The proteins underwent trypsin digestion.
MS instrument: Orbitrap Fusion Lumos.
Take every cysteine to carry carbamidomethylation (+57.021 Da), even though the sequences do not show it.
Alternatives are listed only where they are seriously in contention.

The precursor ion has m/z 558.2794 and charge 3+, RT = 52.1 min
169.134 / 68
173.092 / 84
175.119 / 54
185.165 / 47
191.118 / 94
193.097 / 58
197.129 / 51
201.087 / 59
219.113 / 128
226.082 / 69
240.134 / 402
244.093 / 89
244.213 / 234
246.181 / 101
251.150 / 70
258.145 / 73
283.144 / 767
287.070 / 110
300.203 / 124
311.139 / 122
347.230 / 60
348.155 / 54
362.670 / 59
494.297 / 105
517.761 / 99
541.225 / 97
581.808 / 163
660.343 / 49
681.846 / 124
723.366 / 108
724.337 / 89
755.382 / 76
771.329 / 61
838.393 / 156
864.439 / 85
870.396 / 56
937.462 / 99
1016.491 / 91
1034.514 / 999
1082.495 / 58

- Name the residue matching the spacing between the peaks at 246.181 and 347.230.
  Gap: 101.049 | Match: threonine (T) | Residue mass: 101.048

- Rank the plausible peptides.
  YFAEKPVDNDFTVK (confidence 99%)

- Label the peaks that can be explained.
  169.134 = internal PV-28, 173.092 = internal AE-28, 191.118 = internal FA-28, 197.129 = internal PV, 201.087 = internal AE, 219.113 = internal FA, 240.134 = internal EK-18, 246.181 = y(2), 258.145 = internal EK, 283.144 = a(2), 311.139 = b(2), 347.230 = y(3), 348.155 = internal FAE, 494.297 = y(4), 517.761 = y(9)(2+), 541.225 = internal PVDND, 581.808 = y(10)(2+), 681.846 = y(12)(2+), 723.366 = y(6), 755.382 = y(13)(2+), 838.393 = y(7), 937.462 = y(8), 1034.514 = y(9)

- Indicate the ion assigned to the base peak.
  The peak at m/z 1034.514 is y(9): the last 9 residues (PVDNDFTVK), charge 1+.

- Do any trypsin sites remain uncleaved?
  No missed sites.

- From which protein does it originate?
  Uncharacterized protein (EHI_020350, C4M7U7), residues 111 to 124.